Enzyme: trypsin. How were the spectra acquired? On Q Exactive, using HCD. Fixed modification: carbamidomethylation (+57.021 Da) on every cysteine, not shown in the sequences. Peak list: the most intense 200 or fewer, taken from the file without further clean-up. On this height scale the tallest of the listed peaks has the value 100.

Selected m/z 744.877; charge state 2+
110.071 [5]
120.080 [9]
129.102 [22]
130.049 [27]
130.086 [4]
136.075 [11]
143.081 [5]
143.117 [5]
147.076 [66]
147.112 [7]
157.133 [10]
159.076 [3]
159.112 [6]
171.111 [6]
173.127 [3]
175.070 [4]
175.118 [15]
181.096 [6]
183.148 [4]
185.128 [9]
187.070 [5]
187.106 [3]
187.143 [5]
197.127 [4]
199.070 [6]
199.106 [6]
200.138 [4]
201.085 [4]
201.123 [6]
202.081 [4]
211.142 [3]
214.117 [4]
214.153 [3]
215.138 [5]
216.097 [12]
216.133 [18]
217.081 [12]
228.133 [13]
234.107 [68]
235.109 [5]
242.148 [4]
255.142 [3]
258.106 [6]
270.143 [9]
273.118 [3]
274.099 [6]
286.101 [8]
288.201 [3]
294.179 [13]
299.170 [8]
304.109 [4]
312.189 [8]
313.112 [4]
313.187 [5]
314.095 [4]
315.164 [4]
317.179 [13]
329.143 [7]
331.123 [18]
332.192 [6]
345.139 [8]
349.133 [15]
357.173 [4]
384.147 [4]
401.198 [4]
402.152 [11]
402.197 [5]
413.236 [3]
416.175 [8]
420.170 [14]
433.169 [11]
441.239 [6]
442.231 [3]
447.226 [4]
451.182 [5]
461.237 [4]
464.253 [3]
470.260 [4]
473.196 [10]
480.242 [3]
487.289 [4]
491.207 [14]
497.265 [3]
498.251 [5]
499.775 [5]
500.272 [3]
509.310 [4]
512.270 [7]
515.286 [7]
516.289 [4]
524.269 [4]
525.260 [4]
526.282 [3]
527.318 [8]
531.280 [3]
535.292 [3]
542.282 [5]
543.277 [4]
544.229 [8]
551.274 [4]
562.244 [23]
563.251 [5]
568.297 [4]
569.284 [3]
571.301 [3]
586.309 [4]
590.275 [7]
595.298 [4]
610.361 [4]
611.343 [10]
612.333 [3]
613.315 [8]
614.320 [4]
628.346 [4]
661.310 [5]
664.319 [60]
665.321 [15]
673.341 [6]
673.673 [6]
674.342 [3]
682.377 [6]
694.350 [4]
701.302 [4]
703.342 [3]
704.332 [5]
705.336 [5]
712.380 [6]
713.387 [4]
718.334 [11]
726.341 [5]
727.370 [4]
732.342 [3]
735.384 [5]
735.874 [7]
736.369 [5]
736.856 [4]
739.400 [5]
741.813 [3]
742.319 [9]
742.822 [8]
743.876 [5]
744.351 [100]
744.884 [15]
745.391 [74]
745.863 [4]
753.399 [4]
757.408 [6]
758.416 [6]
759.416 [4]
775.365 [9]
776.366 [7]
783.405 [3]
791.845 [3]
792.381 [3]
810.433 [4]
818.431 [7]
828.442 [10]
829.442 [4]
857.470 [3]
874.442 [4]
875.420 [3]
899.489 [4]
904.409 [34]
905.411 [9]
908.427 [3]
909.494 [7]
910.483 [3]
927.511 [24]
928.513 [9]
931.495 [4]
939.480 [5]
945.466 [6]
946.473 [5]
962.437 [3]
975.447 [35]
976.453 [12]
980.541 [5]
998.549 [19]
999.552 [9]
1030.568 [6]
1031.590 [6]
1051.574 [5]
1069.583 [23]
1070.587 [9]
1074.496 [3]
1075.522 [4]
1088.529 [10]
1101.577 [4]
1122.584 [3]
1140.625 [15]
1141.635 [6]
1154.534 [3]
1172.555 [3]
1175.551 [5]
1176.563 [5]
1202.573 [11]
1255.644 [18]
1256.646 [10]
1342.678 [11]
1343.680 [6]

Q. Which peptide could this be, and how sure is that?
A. SKTPLTEAVAAADSQ - almost certain

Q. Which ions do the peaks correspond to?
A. 130.05 y(1)-NH3; 143.08 internal AA; 143.12 internal AV-CO; 147.08 y(1); 159.08 internal AD-CO; 171.11 internal AV; 183.15 internal PL-CO; 187.07 internal AD; 187.14 internal LT-CO; 197.13 internal LT-H2O; 199.11 b(2)-NH3; 201.09 internal EA; 211.14 internal PL; 214.12 internal AAA; 215.14 internal LT; 216.10 y(2)-H2O; 216.13 b(2); 217.08 y(2)-NH3; 234.11 y(2); 235.11 y(2) isotope; 242.15 internal AVA; 258.11 internal AAD; 294.18 internal TPL-H2O; 299.17 b(3)-H2O; 312.19 internal TPL; 313.19 internal AVAA; 317.18 b(3); 329.14 internal AAAD; 331.12 y(3)-H2O; 345.14 internal AADS; 349.13 y(3); 401.20 internal TEAV; 413.24 internal TPLT; 420.17 y(4); 473.20 y(5)-H2O; 491.21 y(5); 499.78 b(10)^2; 500.27 b(10)^2 isotope; 509.31 b(5)-H2O; 512.27 internal PLTEA; 527.32 b(5); 535.29 b(11)^2; 544.23 y(6)-H2O; 562.24 y(6); 563.25 y(6) isotope; 611.34 b(6)-NH3; 661.31 y(7); 732.34 y(8); 735.87 precursor-H2O^2; 736.37 precursor-H2O^2 isotope; 739.40 b(7)-H2O; 757.41 b(7); 810.43 b(8)-H2O; 828.44 b(8); 829.44 b(8) isotope; 909.49 b(9)-H2O; 910.48 b(9)-NH3; 927.51 b(9); 928.51 b(9) isotope; 962.44 y(10); 980.54 b(10)-H2O; 998.55 b(10); 999.55 b(10) isotope; 1051.57 b(11)-H2O; 1069.58 b(11); 1070.59 b(11) isotope; 1075.52 y(11); 1140.63 b(12); 1141.64 b(12) isotope; 1255.64 b(13); 1256.65 b(13) isotope; 1342.68 b(14); 1343.68 b(14) isotope

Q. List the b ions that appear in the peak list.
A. b2, b3, b5, b7, b8, b9, b10, b11, b12, b13 and b14.

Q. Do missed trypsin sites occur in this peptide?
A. Count: 1. Location: after K2.